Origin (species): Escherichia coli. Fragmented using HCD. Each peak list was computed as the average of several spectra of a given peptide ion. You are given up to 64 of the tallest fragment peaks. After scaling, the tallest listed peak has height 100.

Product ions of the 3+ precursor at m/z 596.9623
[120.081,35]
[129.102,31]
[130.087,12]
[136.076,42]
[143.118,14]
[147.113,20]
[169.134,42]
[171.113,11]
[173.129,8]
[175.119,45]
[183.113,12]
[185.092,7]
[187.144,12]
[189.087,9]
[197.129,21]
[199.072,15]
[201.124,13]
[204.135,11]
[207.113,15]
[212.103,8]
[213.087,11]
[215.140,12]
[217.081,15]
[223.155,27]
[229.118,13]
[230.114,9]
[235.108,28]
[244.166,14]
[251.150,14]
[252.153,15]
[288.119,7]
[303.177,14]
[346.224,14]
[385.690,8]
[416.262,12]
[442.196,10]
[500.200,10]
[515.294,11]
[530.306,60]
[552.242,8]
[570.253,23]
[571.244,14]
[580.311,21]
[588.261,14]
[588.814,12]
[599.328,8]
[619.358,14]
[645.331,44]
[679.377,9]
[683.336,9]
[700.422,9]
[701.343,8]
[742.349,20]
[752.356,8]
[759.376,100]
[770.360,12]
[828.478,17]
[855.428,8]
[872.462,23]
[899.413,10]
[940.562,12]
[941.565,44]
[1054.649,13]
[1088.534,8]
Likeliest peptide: QTTEGALSEINN(+0.98)NLQR 0.95
Explained intensity: 48%; Taxon: Escherichia coli; Order not shown by the fragments: Q1-T2, T3-A6, S8-E9
Fragment ions:
175.119 → y1
303.177 → y2
416.262 → y3
530.306 → y4
645.331 → y5
759.376 → y6
872.462 → y7
1088.534 → y9
230.114 → b2
588.261 → b6
701.343 → b7
742.349 → y6-NH3
855.428 → y7-NH3
212.103 → b2-H2O
213.087 → b2-NH3
442.196 → b4-H2O
500.200 → b5-NH3
570.253 → b6-H2O
571.244 → b6-NH3
683.336 → b7-H2O
770.360 → b8-H2O
899.413 → b9-H2O
173.129 → internal-LS-CO
183.113 → internal-LS-H2O
189.087 → internal-SE-CO
199.072 → internal-SE-H2O
201.124 → internal-LS
217.081 → internal-SE
288.119 → internal-TEG